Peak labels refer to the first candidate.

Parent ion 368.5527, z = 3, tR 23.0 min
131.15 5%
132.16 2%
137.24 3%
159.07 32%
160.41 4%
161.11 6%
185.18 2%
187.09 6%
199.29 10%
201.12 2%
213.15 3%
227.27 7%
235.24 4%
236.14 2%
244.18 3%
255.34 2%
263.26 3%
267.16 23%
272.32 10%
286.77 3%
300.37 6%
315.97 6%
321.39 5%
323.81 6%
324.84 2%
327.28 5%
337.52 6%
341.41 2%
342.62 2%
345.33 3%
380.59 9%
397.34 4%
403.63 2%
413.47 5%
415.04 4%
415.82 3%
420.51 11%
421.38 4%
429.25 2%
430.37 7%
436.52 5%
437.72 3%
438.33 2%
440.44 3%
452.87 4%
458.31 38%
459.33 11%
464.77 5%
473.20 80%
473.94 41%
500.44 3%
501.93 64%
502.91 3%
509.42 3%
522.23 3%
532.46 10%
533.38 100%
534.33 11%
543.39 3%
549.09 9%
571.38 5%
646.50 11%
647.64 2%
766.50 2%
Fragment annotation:
131.15,a2+
267.16,y4++
321.39,y2+
345.33,b3+
380.59,y6++
458.31,b4+
459.33,b4+ iso1
473.20,y7++
501.93,y8++
533.38,y4+
534.33,y4+ iso1
571.38,b5+
646.50,y5+
647.64,y5+ iso1
Leading candidate: TGWIIPDR(+10.01)K(+8.01) 0.99
Theoretical neutral mass: 1102.6254 Da | Explained intensity: 57% | Bonds covered: 6 of 8 | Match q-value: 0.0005 | Protein match: Methylcytosine dioxygenase TET1 (Tet1, Q3URK3) | Protein positions: 1574-1582 | Neutral mass: 1102.636 Da | Order taken from the database: P6-D7, R8-K9

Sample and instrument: The sample derives from Mus musculus. Experimental condition: material: embryonic stem cells; silac mix: empty vector IP (light) vs Tet1 FLAG IP (heavy). Proteins were proteolysed with trypsin. Spectra from LTQ Orbitrap Velos, fragmentation method CID. Expect fragment mass errors of up to 0.5 m/z.